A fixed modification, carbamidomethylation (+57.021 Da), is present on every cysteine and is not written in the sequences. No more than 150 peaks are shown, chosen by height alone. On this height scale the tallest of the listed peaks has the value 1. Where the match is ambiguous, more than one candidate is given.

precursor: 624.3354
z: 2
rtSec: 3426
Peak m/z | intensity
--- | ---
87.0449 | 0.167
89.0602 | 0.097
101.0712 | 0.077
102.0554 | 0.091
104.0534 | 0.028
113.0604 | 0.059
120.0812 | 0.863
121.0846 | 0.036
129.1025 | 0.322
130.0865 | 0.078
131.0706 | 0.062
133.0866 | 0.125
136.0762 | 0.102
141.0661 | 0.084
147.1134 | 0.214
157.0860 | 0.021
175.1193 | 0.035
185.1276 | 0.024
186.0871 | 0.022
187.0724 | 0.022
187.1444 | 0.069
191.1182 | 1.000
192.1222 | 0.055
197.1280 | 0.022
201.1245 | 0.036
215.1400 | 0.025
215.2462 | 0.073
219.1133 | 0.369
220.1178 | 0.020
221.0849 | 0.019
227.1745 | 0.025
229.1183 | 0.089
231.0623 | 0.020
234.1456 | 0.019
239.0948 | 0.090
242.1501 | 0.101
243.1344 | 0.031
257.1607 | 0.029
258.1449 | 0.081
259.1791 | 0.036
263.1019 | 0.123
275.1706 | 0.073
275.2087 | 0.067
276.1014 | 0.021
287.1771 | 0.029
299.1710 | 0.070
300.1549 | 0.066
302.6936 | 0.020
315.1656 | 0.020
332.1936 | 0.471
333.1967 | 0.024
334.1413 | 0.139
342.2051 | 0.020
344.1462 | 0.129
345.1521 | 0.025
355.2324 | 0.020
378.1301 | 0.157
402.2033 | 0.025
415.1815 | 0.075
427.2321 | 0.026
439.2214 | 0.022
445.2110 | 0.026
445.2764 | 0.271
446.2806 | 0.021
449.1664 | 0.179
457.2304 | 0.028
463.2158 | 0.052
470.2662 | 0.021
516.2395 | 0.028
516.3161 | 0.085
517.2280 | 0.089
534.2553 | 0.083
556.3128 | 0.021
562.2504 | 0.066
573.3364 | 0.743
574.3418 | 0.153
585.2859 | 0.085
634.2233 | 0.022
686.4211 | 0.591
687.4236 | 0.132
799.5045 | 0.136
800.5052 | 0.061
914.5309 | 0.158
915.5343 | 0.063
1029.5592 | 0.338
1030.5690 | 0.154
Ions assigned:
m/z 147.1134: y1
m/z 275.1706: y2
m/z 332.1936: y3
m/z 445.2764: y4
m/z 516.3161: y5
m/z 573.3364: y6
m/z 287.1771: y6^2+
m/z 686.4211: y7
m/z 799.5045: y8
m/z 914.5309: y9
m/z 1029.5592: y10
m/z 219.1133: b2
m/z 334.1413: b3
m/z 449.1664: b4
m/z 562.2504: b5
m/z 129.1025: y1-H2O
m/z 130.0865: y1-NH3
m/z 257.1607: y2-H2O
m/z 258.1449: y2-NH3
m/z 315.1656: y3-NH3
m/z 556.3128: y6-NH3
m/z 191.1182: a2
m/z 534.2553: a5
m/z 185.1276: internal-AI
m/z 186.0871: internal-GQ
m/z 201.1245: internal-DL-CO
m/z 227.1745: internal-LL
m/z 229.1183: internal-DL
m/z 231.0623: internal-DD
m/z 242.1501: internal-LGA
m/z 263.1019: internal-FD
m/z 299.1710: internal-IGQ
m/z 342.2051: internal-DLL
m/z 344.1462: internal-DDL
m/z 355.2324: internal-LLGA
m/z 378.1301: internal-FDD
m/z 457.2304: internal-DDLL
m/z 101.0712: Imm-Q
m/z 120.0812: Imm-F
m/z 121.0846: Imm-F iso1
m/z 192.1222: a2 iso1
m/z 220.1178: b2 iso1
m/z 333.1967: y3 iso1
m/z 345.1521: internal-DDL iso1
m/z 446.2806: y4 iso1
m/z 574.3418: y6 iso1
m/z 687.4236: y7 iso1
m/z 800.5052: y8 iso1
m/z 915.5343: y9 iso1
m/z 1030.5690: y10 iso1
Best hit: AFDDLLGAIGQK (confidence 0.99)
Modifications: none
Precursor mass error: +0.4 ppm
Explained intensity: 81%
Backbone bonds with an ion: 10 of 11
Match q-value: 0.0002
Neutral mass: 1246.656 Da

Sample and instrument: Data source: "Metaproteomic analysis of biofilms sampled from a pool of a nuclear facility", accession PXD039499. Sample conditions: organism: biofilm bacterial community (Sphingomonas, Caulobacter, Acidovorax); material: biofilm scraped from pool wall; setting: storage pool for radioactive materials in a nuclear facility. The digest was prepared with trypsin. Spectra from Q Exactive HF.